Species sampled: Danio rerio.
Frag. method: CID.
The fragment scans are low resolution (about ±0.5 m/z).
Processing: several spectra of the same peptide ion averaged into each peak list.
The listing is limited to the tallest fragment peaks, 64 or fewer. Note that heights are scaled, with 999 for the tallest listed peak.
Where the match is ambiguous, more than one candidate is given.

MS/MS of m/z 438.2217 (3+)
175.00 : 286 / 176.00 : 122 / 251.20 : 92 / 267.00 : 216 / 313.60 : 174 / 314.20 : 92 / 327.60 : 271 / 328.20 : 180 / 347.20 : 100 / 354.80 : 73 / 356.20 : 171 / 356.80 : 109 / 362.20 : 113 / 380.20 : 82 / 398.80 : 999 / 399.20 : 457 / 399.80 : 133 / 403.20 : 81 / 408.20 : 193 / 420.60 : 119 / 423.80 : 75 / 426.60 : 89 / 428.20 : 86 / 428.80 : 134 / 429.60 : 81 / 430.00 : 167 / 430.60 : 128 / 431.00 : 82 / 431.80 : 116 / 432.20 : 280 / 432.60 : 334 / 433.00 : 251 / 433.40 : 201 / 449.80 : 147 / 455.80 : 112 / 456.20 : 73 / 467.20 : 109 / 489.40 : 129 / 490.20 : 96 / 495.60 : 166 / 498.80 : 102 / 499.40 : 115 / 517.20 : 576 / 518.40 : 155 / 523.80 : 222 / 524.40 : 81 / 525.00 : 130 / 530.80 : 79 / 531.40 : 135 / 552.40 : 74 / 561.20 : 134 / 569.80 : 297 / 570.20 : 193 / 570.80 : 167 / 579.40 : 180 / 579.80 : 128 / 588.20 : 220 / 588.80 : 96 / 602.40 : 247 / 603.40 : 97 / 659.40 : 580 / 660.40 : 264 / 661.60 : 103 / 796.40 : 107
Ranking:
- HELHHGAQLDR (high, 99%)
Elemental formula: C55H85N21O17
Calculated mass: 1311.6432 Da
Explained intensity: 47%
Bond coverage: 9 of 10
Source protein: Hemopexin (hpx, Q6PHG2)
Position in protein: 40-50
Organism: Danio rerio
Residues whose order the peaks leave open: L9-D10
Ion assignments:
175.00 : 286 [y1] / 176.00 : 122 [?] / 251.20 : 92 [?] / 267.00 : 216 [b2] / 313.60 : 174 [?] / 314.20 : 92 [?] / 327.60 : 271 [b5^2+] / 328.20 : 180 [?] / 347.20 : 100 [?] / 354.80 : 73 [?] / 356.20 : 171 [b6^2+] / 356.80 : 109 [?] / 362.20 : 113 [?] / 380.20 : 82 [b3] / 398.80 : 999 [y7^2+] / 399.20 : 457 [?] / 399.80 : 133 [?] / 403.20 : 81 [y3] / 408.20 : 193 [?] / 420.60 : 119 [?] / 423.80 : 75 [?] / 426.60 : 89 [?] / 428.20 : 86 [?] / 428.80 : 134 [?] / 429.60 : 81 [?] / 430.00 : 167 [?] / 430.60 : 128 [?] / 431.00 : 82 [?] / 431.80 : 116 [?] / 432.20 : 280 [?] / 432.60 : 334 [p-H2O^3+] / 433.00 : 251 [?] / 433.40 : 201 [?] / 449.80 : 147 [?] / 455.80 : 112 [b8^2+] / 456.20 : 73 [?] / 467.20 : 109 [y8^2+] / 489.40 : 129 [?] / 490.20 : 96 [?] / 495.60 : 166 [?] / 498.80 : 102 [?] / 499.40 : 115 [?] / 517.20 : 576 [b4] / 518.40 : 155 [?] / 523.80 : 222 [y9^2+] / 524.40 : 81 [?] / 525.00 : 130 [?] / 530.80 : 79 [?] / 531.40 : 135 [y4] / 552.40 : 74 [?] / 561.20 : 134 [?] / 569.80 : 297 [b10^2+] / 570.20 : 193 [?] / 570.80 : 167 [?] / 579.40 : 180 [?] / 579.80 : 128 [?] / 588.20 : 220 [y10^2+] / 588.80 : 96 [?] / 602.40 : 247 [y5] / 603.40 : 97 [y5 isotope] / 659.40 : 580 [y6] / 660.40 : 264 [y6 isotope] / 661.60 : 103 [?] / 796.40 : 107 [y7]